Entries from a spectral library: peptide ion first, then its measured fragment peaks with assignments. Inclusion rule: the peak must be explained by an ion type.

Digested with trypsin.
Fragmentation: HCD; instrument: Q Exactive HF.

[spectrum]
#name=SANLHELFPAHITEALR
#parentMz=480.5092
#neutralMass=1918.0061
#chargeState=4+
Ion m/z,Intensity,ion
110.071,100.00,imm. H
120.080,28.20,imm. F
131.081,66.55,a2
159.076,11.37,b2
175.118,13.23,y1
186.086,4.04,internal-AN
215.138,5.41,internal-IT
223.154,8.03,internal-LH-CO
251.149,8.84,internal-LH
267.107,9.51,internal-HE
306.155,6.84,internal-PAH
359.238,10.02,y3
362.180,5.29,internal-LHE-H2O
365.192,4.02,internal-NLH
380.190,5.81,internal-LHE
420.238,22.24,y7^2
488.281,7.61,y4
494.234,3.90,internal-NLHE
504.282,23.52,y9^2
511.941,8.97,y13^3
527.256,4.11,internal-HELF
577.816,6.59,y10^2
589.327,48.29,y5
634.364,4.78,y11^2
652.300,4.08,b6
702.410,42.53,y6
765.387,4.33,b7
839.468,11.42,y7
910.509,7.49,y8
1007.556,17.02,y9
Confidence: 0.99

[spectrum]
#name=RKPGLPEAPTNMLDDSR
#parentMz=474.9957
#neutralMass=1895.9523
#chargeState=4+
Ion m/z,Intensity,ion
104.053,19.29,imm. M
158.092,7.87,y1-NH3
175.119,19.09,y1
199.108,7.09,internal-PT
227.102,13.39,internal-PE
245.125,8.70,y2-NH3
262.151,100.00,y2
295.140,9.23,internal-PTN-H2O
298.139,12.27,internal-PEA
313.151,12.78,internal-PTN
377.177,17.32,y3
389.732,6.07,b7^2
425.250,33.15,b8^2
492.204,68.90,y4
515.295,12.43,b10-H2O^2
524.301,9.83,b10^2
524.367,10.12,a5
552.362,18.40,b5
572.318,11.63,b11-H2O^2
581.321,39.62,b11^2
605.289,44.09,y5
736.328,11.35,y6
778.454,10.07,b7
821.500,12.05,a8
849.496,26.56,b8
850.369,7.78,y7
Confidence: 0.99

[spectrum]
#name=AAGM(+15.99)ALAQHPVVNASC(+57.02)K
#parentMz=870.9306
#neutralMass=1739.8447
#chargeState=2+
Ion m/z,Intensity,ion
110.072,14.18,imm. H
147.112,16.30,y1
200.103,16.32,b3
307.143,30.49,y2
347.138,23.28,b4
354.177,16.47,b5-CH4SO
394.176,30.32,y3
418.175,26.93,b5
467.260,20.12,b6-CH4SO
538.297,24.15,b7-CH4SO
579.257,31.64,y5
602.295,18.75,b7
678.326,20.10,y6
838.930,72.07,precursor-CH4SO^2
867.410,28.10,b9
874.442,100.00,y8
1011.500,42.63,y9
1210.593,56.64,y11
Confidence: 0.99